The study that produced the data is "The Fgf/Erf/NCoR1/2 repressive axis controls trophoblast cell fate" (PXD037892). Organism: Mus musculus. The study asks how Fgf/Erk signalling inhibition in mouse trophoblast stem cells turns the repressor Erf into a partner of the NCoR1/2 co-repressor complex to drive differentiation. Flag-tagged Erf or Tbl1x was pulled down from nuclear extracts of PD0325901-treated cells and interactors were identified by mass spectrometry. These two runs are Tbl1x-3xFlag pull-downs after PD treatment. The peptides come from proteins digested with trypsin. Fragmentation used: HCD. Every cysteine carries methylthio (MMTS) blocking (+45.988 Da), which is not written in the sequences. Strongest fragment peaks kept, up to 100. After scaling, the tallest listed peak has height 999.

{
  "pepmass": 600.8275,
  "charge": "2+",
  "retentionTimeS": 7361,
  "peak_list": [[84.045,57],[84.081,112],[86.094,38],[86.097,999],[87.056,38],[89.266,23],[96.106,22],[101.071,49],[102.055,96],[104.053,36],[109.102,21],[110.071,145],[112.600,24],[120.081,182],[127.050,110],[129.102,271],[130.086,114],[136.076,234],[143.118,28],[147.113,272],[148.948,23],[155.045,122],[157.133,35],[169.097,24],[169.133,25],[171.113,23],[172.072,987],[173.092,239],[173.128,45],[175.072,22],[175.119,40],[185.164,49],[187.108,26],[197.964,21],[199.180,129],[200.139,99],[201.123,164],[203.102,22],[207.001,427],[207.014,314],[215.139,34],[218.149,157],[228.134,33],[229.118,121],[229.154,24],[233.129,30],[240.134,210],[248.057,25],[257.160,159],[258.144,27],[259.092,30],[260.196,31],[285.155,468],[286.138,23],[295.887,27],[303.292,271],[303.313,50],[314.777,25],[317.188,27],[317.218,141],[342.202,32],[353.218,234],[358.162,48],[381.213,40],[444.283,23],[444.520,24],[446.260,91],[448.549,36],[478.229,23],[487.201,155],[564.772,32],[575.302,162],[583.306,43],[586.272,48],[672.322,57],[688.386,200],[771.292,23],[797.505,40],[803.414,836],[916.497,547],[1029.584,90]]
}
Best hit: GNLLDLEEVAK (near certain)
Theoretical neutral mass: 1199.6398 Da; Precursor mass error: +0.6 ppm; Share of listed intensity explained: 64%; Bonds covered: 9 of 10; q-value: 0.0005; Peptide ends: one end was not made by the enzyme; Stretches of unproven order: G1-N2
Interpreted peaks:
- imm(E-H2O), 84.045
- imm(K-NH3), 84.081
- imm(L/I), 86.097
- imm(N), 87.056
- imm(E), 102.055
- y1-H2O, 129.102
- y1-NH3, 130.086
- int VA-CO, 143.118
- y1, 147.113
- b2-NH3, 155.045
- int VA, 171.113
- b2, 172.072
- y2-H2O, 200.139
- y2-NH3, 201.123
- y2, 218.149
- int NL, 228.134
- int LD, 229.118
- a3, 257.160
- int EE, 259.092
- b3, 285.155
- y3, 317.218
- int LLD, 342.202
- int DLE, 358.162
- b4-NH3, 381.213
- y4, 446.260
- int DLEE, 487.201
- y5, 575.302
- y6, 688.386
- y7, 803.414
- y8, 916.497
- y9, 1029.584